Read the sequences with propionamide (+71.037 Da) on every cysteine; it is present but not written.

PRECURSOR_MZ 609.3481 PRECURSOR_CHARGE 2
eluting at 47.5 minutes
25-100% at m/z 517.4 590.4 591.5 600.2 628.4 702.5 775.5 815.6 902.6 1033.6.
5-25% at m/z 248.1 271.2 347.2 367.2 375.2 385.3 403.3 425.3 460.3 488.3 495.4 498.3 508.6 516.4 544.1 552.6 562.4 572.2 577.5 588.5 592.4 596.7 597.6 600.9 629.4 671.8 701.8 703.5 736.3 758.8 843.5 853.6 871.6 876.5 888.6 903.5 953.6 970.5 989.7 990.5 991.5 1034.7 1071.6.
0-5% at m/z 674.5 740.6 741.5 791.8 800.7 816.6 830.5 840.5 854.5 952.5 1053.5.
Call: LAMSLNQIVTK (prob. 0.99)
Molecular formula: C53H96N14O16S
Calculated mass: 1216.6849 Da
Precursor mass error: -2.7 ppm
Share of listed intensity explained: 55%
Bonds covered: 9 of 10
Observed mass: 1216.682 Da
Residues whose order the peaks leave open: L1-A2
Explained peaks: y2 248.1; y3 347.2; a4 375.2; b4-H2O 385.3; b4 403.3; y4 460.3; a5 488.3; b5-H2O 498.3; b5 516.4; y9++ 517.4; y5 588.5; parent-H2O++ 600.2; y6 702.5; y6 iso1 703.5; b7-NH3 741.5; y7 815.6; y7 iso1 816.6; b8-H2O 853.6; b8 871.6; y8 902.6; y8 iso1 903.5; b9-H2O 952.5; b9-NH3 953.6; b9 970.5; y9 1033.6; y9 iso1 1034.7; b10-H2O 1053.5; b10 1071.6

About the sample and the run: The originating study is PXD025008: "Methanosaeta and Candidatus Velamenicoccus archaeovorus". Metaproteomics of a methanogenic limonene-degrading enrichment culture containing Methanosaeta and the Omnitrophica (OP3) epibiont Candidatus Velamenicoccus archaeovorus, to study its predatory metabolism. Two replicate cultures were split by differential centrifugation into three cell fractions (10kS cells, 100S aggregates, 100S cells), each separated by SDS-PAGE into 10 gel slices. Proteins were cut into peptides with trypsin. Instrument = LTQ Orbitrap Velos; fragmentation = CID. Fragment m/z values are accurate only to about 0.5.